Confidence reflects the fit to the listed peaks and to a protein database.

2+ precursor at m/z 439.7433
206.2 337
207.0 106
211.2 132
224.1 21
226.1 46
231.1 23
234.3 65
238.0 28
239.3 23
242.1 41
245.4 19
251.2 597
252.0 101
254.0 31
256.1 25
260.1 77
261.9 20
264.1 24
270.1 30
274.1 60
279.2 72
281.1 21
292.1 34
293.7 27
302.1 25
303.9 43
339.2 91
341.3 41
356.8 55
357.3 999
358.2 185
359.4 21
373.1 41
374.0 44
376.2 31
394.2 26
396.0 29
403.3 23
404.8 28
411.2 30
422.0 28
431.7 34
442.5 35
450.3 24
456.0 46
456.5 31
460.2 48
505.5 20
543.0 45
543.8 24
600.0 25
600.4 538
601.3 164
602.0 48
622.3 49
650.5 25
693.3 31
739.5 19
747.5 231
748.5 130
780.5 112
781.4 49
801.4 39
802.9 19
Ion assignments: 357.3 (y(3)) | 251.2 (a(2)) | 600.4 (y(6)) | 747.5 (y(7)) | 358.2 (y(3) 13C) | 601.3 (y(6) 13C) | 748.5 (y(7) 13C) | 339.2 (y(3)-H2O) | 260.1 (y(2))
Rank 1: MFGSVPLK - 0.99
Calculated mass: 877.4732 Da
Precursor error: -1.3 ppm
Matched intensity: 55%
Bond coverage: 4 of 7
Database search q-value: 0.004
Neutral mass: 877.472 Da
Termini: one end was not made by the enzyme

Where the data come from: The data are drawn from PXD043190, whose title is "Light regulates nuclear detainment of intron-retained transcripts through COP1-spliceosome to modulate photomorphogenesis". Origin (species): Arabidopsis thaliana. Experimental condition: genotype: DCS6 overexpression (YFP tag); treatment: immunoprecipitation bait DCS6 (YFP tag). Digest: trypsin. Instrument: Orbitrap Fusion (fragmentation by HCD). Fragment masses are of low resolution, good to about 0.5 m/z.